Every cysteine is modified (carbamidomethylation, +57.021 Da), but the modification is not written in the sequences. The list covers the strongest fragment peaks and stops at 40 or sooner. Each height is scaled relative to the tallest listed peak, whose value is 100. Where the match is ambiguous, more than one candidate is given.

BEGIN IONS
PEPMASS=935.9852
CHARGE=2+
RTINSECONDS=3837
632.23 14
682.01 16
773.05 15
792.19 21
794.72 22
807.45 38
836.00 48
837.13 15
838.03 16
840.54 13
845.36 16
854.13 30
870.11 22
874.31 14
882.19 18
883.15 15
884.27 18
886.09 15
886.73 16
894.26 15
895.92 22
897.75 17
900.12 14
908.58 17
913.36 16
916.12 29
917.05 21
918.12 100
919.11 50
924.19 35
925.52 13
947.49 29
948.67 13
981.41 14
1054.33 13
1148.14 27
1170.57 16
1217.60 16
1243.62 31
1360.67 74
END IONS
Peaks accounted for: 682.01 b9; 792.19 b11-H2O; 807.45 y17²⁺; 836.00 y18²⁺; 924.19 b12; 947.49 y8; 948.67 y8+i; 1360.67 y14
ID: LSGPGVGGGGANPSFQDLLK
Reliability: 0.90
Theoretical neutral mass: 1869.9585 Da
Precursor error: -1.4 ppm
Share of listed intensity explained: 28%
Bond coverage: 5 of 19
Neutral mass: 1869.956 Da
Order not shown by the fragments: L1-S2, P4-V6, G10-N12, P13-K20

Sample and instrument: Proteins were subjected to digestion with trypsin. Dissociation method: CID. The fragment scans are low resolution (about ±0.5 m/z).